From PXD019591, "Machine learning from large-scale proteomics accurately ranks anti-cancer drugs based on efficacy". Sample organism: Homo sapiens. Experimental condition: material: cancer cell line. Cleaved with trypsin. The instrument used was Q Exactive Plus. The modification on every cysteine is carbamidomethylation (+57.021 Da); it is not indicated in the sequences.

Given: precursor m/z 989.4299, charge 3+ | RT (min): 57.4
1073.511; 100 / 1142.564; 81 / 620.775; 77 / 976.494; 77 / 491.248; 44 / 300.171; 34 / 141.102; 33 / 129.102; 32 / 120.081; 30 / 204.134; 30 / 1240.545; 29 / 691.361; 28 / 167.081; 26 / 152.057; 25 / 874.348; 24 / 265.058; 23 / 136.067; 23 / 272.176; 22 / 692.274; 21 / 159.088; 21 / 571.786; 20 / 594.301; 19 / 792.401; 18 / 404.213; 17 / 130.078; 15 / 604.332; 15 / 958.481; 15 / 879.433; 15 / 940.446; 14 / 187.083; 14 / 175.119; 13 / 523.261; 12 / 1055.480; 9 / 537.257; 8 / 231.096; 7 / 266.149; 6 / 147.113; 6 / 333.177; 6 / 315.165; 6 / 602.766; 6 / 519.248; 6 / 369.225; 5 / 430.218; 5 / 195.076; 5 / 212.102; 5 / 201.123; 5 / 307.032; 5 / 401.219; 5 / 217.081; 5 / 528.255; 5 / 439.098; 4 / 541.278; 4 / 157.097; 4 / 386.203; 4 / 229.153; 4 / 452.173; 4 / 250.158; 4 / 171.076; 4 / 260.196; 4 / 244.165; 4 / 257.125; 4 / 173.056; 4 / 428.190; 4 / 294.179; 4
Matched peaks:
- 120.081: imm(F)
- 129.102: y1-H2O
- 147.113: y1
- 201.123: int. SI
- 204.134: y2
- 212.102: int. NP
- 231.096: int. TE
- 257.125: int. QQ
- 265.058: int. PS[Phospho]
- 272.176: a2
- 300.171: b2
- 315.165: y3-H2O
- 333.177: y3
- 386.203: y4-H2O
- 401.219: b3
- 404.213: y4
- 491.248: y5
- 523.261: y11-H3PO4++
- 541.278: b5-H2O
- 571.786: y12-H3PO4++
- 604.332: y6
- 620.775: y12++
- 691.361: y7
- 792.401: y8
- 879.433: y9
- 958.481: y10-H2O
- 976.494: y10
- 1142.564: y12-H3PO4
- 1240.545: y12
Candidate sequences:
1. LWTSASDQQMTEFSNPS[Phospho]PSTSISAEGK: firm, 99%
Error: -0.3 ppm | Bond coverage: 13 of 26 | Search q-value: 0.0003 | Protein: Nucleoporin NDC1 (NDC1, Q9BTX1) | Neutral mass: 2965.268 Da